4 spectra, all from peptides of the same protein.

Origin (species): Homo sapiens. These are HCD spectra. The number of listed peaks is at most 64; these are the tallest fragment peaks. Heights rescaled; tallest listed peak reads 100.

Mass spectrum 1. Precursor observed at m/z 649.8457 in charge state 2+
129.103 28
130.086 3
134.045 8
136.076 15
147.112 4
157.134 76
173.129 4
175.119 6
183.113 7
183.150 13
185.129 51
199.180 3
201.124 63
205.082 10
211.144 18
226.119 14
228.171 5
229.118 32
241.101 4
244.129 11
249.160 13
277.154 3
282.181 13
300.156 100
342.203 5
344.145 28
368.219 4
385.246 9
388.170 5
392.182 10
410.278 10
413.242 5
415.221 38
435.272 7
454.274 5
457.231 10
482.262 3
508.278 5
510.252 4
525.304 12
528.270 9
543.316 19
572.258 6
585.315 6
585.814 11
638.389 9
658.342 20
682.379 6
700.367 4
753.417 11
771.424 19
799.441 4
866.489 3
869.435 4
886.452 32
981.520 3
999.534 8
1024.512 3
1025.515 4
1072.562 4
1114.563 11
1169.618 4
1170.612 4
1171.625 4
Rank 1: ALDIDLDKPLAD
Conf.: high, 99%
Alternative assignments: none close
Fragment assignments:
m/z 300.156: b3
m/z 157.134: a2
m/z 201.124: internal-LD-CO
m/z 185.129: b2
m/z 415.221: y4
m/z 229.118: internal-LD
m/z 886.452: y8
m/z 344.145: internal-DID
m/z 658.342: y6
m/z 771.424: y7
m/z 543.316: y5
m/z 211.144: internal-PL
m/z 183.150: internal-PL-CO
m/z 282.181: internal-PLA
m/z 525.304: y5-H2O
m/z 1114.563: y10
m/z 244.129: internal-DK
m/z 753.417: y7-H2O
m/z 457.231: internal-LDID
m/z 205.082: y2
m/z 410.278: internal-KPLA
m/z 528.270: b5
m/z 385.246: a4
m/z 999.534: y9
m/z 134.045: y1
m/z 342.203: internal-LDI
m/z 413.242: b4
m/z 510.252: b5-H2O
m/z 981.520: b9
m/z 482.262: b9-H2O++

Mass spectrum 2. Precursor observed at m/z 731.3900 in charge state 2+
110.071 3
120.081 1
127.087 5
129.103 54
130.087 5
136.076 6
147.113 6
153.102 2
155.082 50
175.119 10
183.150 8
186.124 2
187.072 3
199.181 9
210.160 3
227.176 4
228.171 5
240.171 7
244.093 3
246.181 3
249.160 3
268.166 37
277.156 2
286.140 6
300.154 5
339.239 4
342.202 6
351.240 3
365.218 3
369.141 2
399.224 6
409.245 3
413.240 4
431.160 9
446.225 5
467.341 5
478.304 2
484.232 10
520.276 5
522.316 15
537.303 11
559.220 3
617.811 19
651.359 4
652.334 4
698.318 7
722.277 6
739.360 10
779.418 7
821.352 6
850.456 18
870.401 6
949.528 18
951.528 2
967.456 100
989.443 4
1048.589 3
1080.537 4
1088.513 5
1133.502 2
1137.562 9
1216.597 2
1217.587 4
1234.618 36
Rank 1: KVPGLPMSDQYVK
Conf.: high, 99%
Alternative assignments: none close
Fragment assignments:
m/z 967.456: y8
m/z 129.103: y1-H2O
m/z 155.082: internal-PG
m/z 268.166: internal-PGL
m/z 1234.618: y11
m/z 617.811: y11++
m/z 537.303: y4
m/z 484.232: y8++
m/z 739.360: y6
m/z 1137.562: y10
m/z 431.160: internal-PMSD
m/z 147.113: y1
m/z 870.401: y7
m/z 722.277: internal-PMSDQY
m/z 136.076: imm. Y
m/z 228.171: b2
m/z 127.087: internal-PG-CO
m/z 130.087: y1-NH3
m/z 520.276: y4-NH3
m/z 652.334: y5
m/z 1080.537: y9
m/z 1217.587: y11-NH3
m/z 246.181: y2
m/z 210.160: b2-H2O
m/z 559.220: internal-PMSDQ
m/z 365.218: b4-NH3
m/z 409.245: y3
m/z 244.093: internal-DQ
m/z 478.304: b5-NH3
m/z 1216.597: b11

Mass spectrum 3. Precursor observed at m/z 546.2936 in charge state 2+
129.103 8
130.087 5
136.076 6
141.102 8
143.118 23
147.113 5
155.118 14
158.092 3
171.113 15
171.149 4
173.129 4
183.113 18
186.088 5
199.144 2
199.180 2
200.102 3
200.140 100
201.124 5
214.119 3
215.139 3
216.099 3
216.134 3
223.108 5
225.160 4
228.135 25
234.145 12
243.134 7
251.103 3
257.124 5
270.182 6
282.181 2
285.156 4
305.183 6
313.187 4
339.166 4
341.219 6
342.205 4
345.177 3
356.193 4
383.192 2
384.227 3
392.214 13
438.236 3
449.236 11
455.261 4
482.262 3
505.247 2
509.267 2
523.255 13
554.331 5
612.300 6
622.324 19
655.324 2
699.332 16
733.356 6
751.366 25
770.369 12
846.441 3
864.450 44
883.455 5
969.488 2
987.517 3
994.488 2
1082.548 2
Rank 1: NIIEVMSASK
Conf.: high, 99%
Alternative assignments: none close
Fragment assignments:
m/z 200.140: a2
m/z 864.450: y8
m/z 751.366: y7
m/z 228.135: b2
m/z 622.324: y6
m/z 523.255: y5
m/z 392.214: y4
m/z 770.369: b7-NH3
m/z 234.145: y2
m/z 129.103: y1-H2O
m/z 243.134: internal-IE
m/z 341.219: b3
m/z 733.356: y7-H2O
m/z 305.183: y3
m/z 147.113: y1
m/z 130.087: y1-NH3
m/z 342.205: internal-IEV
m/z 215.139: internal-IE-CO
m/z 216.134: y2-H2O
m/z 846.441: y8-H2O
m/z 505.247: y5-H2O

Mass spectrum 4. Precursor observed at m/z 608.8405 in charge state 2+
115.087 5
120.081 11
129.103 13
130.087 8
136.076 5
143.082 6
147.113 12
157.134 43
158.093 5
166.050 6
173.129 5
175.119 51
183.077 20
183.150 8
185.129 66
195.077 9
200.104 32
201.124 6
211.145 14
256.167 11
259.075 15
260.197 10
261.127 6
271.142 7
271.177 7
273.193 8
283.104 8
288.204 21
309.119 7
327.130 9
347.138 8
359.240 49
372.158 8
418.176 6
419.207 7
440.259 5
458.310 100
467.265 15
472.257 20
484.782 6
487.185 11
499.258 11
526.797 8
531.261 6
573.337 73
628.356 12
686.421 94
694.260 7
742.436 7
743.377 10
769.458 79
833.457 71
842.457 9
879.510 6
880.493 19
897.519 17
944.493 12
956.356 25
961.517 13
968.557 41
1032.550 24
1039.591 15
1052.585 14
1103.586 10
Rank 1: IAAQM[Oxidation]LDVAIR
Conf.: high, 99%
Alternative assignments: none close
Fragment assignments:
m/z 458.310: y4
m/z 686.421: y6
m/z 769.458: y7-CH4SO
m/z 573.337: y5
m/z 833.457: y7
m/z 185.129: b2
m/z 175.119: y1
m/z 359.240: y3
m/z 157.134: a2
m/z 968.557: y9-CH4SO
m/z 200.104: internal-AQ
m/z 1032.550: y9
m/z 288.204: y2
m/z 472.257: y8-H2O++
m/z 897.519: y8-CH4SO
m/z 467.265: b5-CH4SO
m/z 1039.591: y10-CH4SO
m/z 961.517: y8
m/z 944.493: y8-NH3
m/z 256.167: b3
m/z 1103.586: y10
m/z 347.138: internal-AQM[Oxidation]
m/z 271.142: internal-AAQ
m/z 271.177: y2-NH3
m/z 418.176: internal-AAQM[Oxidation]
m/z 261.127: internal-M[Oxidation]L
m/z 143.082: internal-AA
m/z 531.261: b5
m/z 115.087: internal-AA-CO
m/z 158.093: y1-NH3

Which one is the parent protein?
AP-3 complex subunit delta-1 (AP3D1, O14617).

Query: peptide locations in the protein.
NIIEVMSASK (78-87), IAAQMLDVAIR (437-447), KVPGLPMSDQYVK (714-726), ALDIDLDKPLAD (801-812).

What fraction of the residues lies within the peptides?
4%, that is 46 of 1153 residues.